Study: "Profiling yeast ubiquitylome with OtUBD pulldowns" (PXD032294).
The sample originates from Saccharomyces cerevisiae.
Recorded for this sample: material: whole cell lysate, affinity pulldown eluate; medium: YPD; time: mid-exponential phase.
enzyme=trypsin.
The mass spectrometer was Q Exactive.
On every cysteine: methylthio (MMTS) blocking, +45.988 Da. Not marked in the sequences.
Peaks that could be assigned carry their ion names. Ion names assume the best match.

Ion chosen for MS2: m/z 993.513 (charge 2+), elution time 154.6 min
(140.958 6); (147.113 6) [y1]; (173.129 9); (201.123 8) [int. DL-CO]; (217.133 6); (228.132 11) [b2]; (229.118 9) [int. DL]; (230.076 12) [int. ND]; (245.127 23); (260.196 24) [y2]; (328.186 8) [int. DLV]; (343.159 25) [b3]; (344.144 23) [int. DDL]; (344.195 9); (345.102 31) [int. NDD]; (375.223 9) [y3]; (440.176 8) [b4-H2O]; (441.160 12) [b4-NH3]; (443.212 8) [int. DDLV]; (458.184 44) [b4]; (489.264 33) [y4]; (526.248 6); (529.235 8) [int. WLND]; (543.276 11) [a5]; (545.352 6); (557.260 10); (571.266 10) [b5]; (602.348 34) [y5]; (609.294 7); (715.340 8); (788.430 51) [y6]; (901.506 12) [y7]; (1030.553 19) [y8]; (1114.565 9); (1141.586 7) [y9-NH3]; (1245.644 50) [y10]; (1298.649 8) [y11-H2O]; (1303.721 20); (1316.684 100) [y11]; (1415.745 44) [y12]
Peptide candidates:
1. LNDDLVASQELWLNDLK | 99%
Elemental formula: C88H140N22O30; Theoretical neutral mass: 1985.0106 Da; Source protein: NAD-specific glutamate dehydrogenase (GDH2, P33327); Location: 1003-1019; Protein's organism: Saccharomyces cerevisiae; Neutral mass: 1985.011 Da; Order not fixed by the main ion series: L1-N2, S8-Q9